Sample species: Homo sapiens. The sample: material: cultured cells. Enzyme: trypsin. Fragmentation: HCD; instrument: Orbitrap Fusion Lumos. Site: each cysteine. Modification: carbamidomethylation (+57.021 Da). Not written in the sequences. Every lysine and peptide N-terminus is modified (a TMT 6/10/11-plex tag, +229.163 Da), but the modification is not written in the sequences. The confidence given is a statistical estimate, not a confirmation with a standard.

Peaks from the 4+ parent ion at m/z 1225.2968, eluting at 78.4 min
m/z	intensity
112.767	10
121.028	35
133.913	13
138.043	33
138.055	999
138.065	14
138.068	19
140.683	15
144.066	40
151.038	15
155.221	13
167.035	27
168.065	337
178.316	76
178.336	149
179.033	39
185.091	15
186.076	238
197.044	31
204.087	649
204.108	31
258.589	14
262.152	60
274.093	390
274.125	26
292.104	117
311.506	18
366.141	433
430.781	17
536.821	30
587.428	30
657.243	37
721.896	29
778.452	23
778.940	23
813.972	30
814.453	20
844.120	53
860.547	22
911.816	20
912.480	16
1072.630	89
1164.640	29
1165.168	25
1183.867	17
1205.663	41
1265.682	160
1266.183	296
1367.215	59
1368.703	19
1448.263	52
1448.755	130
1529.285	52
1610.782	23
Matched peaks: 262.152 (y2 +SR), 587.428 (b1 +K), 860.547 (b3 +LC), 430.781 (b3^2), 1072.630 (b5 +PD), 536.821 (b5^2), 721.896 (b8^2 +CPL), 778.452 (b9^2 +L), 813.972 (b10^2 +A), 138.055 (ox HexNAc fragment), 144.066 (ox HexNAc fragment), 168.065 (ox HexNAc-2H2O), 186.076 (ox HexNAc-H2O), 204.087 (ox HexNAc), 274.093 (ox NeuAc-H2O), 292.104 (ox NeuAc), 366.141 (ox HexHexNAc), 657.243 (ox HexHexNAcNeuAc), 844.120 (Y1^3), 911.816 (Y2^3), 1265.682 (Y1^2), 1367.215 (Y2^2), 1448.263 (Y3^2), 1529.285 (Y4^2), 274.125 (internal LC), 1266.183 (Y1^2 iso1), 1448.755 (Y3^2 iso1)
Peptide call: KLCPDCPLLAPLN[+2569.9046]DSR isolated at M+1 (90%)
Calculated monoisotopic mass: 4896.1589 Da
Cleavages seen: 7 of 15
From protein: Alpha-2-HS-glycoprotein (AHSG, P12763)
Position in protein: 144-159
Taxon: Bos taurus